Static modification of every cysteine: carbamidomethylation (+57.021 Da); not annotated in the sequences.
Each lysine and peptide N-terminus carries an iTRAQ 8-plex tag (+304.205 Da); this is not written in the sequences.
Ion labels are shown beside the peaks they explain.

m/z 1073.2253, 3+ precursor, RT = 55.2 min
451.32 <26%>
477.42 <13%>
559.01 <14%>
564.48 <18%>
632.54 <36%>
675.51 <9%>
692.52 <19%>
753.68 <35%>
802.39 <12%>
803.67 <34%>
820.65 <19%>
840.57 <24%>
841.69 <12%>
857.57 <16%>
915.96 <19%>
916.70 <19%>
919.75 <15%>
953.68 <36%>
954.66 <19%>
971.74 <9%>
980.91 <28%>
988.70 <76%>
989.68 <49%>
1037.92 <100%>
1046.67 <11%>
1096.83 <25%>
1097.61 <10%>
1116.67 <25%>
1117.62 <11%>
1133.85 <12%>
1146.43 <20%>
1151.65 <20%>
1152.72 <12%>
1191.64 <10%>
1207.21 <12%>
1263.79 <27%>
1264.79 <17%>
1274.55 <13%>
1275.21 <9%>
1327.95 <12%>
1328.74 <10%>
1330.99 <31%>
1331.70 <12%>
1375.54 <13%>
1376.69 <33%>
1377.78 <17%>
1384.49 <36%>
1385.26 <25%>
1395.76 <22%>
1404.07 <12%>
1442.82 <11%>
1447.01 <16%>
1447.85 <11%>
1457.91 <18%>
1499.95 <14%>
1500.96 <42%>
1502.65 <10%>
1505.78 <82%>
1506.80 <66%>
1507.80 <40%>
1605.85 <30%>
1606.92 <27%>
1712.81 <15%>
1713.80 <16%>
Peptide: no reliable match
Observed mass: 3216.654 Da

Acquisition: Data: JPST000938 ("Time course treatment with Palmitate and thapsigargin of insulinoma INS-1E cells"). Organism: Rattus rattus. Experimental condition: material: INS-1E insulinoma cells; strain: INS-1E. The proteins had been digested by trypsin. Instrument: LTQ Orbitrap Velos (fragmentation by CID). Expect fragment mass errors of up to 0.5 m/z.